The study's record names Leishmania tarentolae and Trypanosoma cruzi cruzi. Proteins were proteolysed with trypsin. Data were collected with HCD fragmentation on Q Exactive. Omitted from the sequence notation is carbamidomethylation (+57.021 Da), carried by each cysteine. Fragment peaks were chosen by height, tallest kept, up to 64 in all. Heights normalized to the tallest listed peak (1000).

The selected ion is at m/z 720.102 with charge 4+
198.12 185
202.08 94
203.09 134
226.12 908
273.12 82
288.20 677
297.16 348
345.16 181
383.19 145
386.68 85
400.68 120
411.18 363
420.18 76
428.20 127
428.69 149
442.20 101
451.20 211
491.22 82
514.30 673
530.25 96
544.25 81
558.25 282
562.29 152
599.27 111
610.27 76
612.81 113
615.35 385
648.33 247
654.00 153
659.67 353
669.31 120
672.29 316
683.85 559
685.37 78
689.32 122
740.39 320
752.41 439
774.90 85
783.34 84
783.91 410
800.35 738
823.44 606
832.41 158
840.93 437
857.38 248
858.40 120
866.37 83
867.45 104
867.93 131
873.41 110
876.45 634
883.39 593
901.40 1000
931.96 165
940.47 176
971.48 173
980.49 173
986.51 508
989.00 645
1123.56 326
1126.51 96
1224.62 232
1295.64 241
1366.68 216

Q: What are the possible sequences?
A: MAAHFNQTPQANSLAATHYAHTPELR - firm

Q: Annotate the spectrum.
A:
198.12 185 internal PQ-CO
202.08 94 internal NS
203.09 134 b(2)
226.12 908 internal PQ
273.12 82 internal ANS
288.20 677 y(2)
297.16 348 internal PQA
345.16 181 ?
383.19 145 a(4)
386.68 85 ?
400.68 120 b(7)++
411.18 363 b(4)
420.18 76 ?
428.20 127 ?
428.69 149 ?
442.20 101 b(8)-H2O++
451.20 211 b(8)++
491.22 82 internal FNQT
514.30 673 y(4)
530.25 96 a(5)
544.25 81 ?
558.25 282 b(5)
562.29 152 y(9)++
599.27 111 b(11)++
610.27 76 ?
612.81 113 y(10)++
615.35 385 y(5)
648.33 247 y(11)++
654.00 153 ?
659.67 353 y(18)+++
669.31 120 ?
672.29 316 b(6)
683.85 559 y(12)++
685.37 78 ?
689.32 122 ?
740.39 320 y(13)++
752.41 439 y(6)
774.90 85 y(14)-H2O++
783.34 84 ?
783.91 410 y(14)++
800.35 738 b(7)
823.44 606 y(7)
832.41 158 y(15)-NH3++
840.93 437 y(15)++
857.38 248 ?
858.40 120 ?
866.37 83 ?
867.45 104 ?
867.93 131 y(16)-NH3++
873.41 110 a(8)
876.45 634 y(16)++
883.39 593 b(8)-H2O
901.40 1000 b(8)
931.96 165 y(17)-NH3++
940.47 176 y(17)++
971.48 173 ?
980.49 173 y(18)-NH3++
986.51 508 y(8)
989.00 645 y(18)++
1123.56 326 y(9)
1126.51 96 b(10)
1224.62 232 y(10)
1295.64 241 y(11)
1366.68 216 y(12)

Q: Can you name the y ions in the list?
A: y2, y4, y5, y6, y7, y8, y9, y10, y11, y12, y13, y14, y15, y16, y17 and y18.

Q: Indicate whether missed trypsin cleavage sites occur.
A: It has none.